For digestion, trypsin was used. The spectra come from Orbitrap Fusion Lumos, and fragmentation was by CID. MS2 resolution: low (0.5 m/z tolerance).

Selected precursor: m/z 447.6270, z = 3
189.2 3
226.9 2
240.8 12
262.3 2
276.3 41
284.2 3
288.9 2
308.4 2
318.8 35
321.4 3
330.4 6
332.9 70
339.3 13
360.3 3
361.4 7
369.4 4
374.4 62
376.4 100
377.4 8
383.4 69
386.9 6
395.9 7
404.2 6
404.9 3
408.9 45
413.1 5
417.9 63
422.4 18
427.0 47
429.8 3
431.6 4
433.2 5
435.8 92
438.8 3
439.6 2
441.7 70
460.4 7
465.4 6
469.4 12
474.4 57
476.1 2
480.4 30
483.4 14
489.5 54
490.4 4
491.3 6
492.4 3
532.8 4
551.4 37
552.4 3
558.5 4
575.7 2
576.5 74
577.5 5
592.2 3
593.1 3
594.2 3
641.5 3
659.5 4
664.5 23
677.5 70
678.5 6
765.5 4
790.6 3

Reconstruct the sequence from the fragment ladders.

The precursor appears at m/z 447.6270 with charge 3+; its neutral mass is 1339.859 Da.

Take water plus a proton (19.018) as the start and read the y series from the C-terminus:
y1 376.4: +357.4 = K(+229.16)
y2 489.5: +113.1 = L/I
y3 576.5: +87.0 = S
y4 677.5: +101.0 = T
y5 790.6: +113.1 = L/I
How far from the last y ion to MH+? 550.3 = an open gap

From the N-terminus, the b series, with one proton (1.007) as its origin:
b2 480.4: +479.4 = a mass that would fit H + L/I, or S + Y, after taking off the terminal +229.16
b3 551.4: +71.0 = A
b4 664.5: +113.1 = L/I
b5 765.5: +101.0 = T
Subtracting water and the last b ion from MH+: 557.4 = an open gap

These steps get as far as [gap 479.4]ALTSLK(+229.16), leaving the gaps open. Any L could be I.

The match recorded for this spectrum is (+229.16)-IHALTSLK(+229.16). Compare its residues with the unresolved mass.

479.4: (+229.16)-IH, 479.306 by calculation
Total: 1339.859 Da calculated, 1339.859 Da from the precursor.

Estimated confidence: secure
Interpreted peaks:
376.4 y(1)
576.5 y(3)
332.9 b(4)++
441.7 prec-H2O+++
677.5 y(4)
383.4 b(5)++
489.5 y(2)
427.0 b(6)++
276.3 b(3)++
551.4 b(3)
480.4 b(2)
664.5 b(4)
422.4 y(6)-H2O++
483.4 b(7)++
339.3 y(4)++
240.8 b(2)++
377.4 y(1) M+1
395.9 y(5)++
678.5 y(4) M+1
577.5 y(3) M+1
558.5 y(3)-H2O
765.5 b(5)
490.4 y(2) M+1
790.6 y(5)
552.4 b(3) M+1